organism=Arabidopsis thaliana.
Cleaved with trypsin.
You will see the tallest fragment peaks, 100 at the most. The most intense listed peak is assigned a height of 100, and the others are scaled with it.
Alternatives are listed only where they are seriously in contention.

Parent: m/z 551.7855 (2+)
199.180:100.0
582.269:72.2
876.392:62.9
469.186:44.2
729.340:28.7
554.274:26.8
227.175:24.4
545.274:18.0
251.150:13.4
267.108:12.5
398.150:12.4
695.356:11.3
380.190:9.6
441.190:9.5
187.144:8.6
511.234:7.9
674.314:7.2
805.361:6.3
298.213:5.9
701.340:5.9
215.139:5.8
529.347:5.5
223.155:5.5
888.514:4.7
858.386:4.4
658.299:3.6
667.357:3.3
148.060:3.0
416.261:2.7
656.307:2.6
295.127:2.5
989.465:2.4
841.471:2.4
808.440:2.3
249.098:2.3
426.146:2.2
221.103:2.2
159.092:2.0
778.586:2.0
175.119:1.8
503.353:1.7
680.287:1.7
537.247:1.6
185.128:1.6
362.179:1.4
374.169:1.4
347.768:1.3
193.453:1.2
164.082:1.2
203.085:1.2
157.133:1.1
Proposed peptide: LIAMEHLFE
Certainty: 0.99
Other possibilities: none in contention
Modifications: none; Chemical formula: C51H79N11O14S; Monoisotopic mass: 1101.5529 Da; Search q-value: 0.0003; Precursor neutral mass: 1101.556 Da
Ion assignments: 148.060 [y_1+], 295.127 [y_2+], 545.274 [y_4+], 674.314 [y_5+], 805.361 [y_6+], 876.392 [y_7+], 989.465 [y_8+], 227.175 [b_2+], 298.213 [b_3+], 695.356 [b_6+], 808.440 [b_7+], 656.307 [y_5-H2O+], 858.386 [y_7-H2O+], 199.180 [a_2+], 667.357 [a_6+], 157.133 [internal IA-CO], 185.128 [internal IA], 203.085 [internal AM], 223.155 [internal HL-CO], 249.098 [internal EH-H2O], 251.150 [internal HL], 267.108 [internal EH], 380.190 [internal EHL], 398.150 [internal MEH], 469.186 [internal AMEH], 511.234 [internal MEHL]